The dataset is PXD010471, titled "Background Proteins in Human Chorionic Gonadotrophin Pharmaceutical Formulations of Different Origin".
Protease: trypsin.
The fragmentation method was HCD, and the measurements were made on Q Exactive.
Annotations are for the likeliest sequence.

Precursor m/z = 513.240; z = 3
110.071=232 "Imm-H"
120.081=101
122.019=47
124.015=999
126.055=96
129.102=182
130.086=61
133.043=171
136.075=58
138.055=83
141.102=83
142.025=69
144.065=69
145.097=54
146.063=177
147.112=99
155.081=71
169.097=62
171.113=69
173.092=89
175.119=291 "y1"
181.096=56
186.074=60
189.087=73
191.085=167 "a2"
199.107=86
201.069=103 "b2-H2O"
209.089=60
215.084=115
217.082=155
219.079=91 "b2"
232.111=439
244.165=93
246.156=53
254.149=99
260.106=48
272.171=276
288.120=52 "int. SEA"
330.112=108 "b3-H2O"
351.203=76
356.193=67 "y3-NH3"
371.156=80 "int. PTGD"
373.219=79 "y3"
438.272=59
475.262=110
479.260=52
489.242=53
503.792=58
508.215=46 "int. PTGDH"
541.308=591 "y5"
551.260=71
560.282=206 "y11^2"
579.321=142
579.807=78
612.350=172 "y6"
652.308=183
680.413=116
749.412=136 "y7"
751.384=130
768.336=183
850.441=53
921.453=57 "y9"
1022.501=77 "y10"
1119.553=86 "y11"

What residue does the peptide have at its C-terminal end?
The residue is arginine (R).

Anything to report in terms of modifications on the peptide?
None to report.

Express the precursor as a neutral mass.
Neutral mass = 3 × (m/z − 1.00728) = 1536.698 Da.

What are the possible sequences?
1) MSEAPTGDHAPAPTR (confident)

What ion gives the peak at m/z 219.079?
Assignment for m/z 219.079: b2, i.e. the first 2 residues (MS), charge 1+.

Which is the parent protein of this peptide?
Latent-transforming growth factor beta-binding protein 2 (LTBP2, Q14767), residues 1396 to 1410.

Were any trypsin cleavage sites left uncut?
Zero missed sites.

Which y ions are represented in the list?
y1, y3, y5, y6, y7, y9, y10 and y11.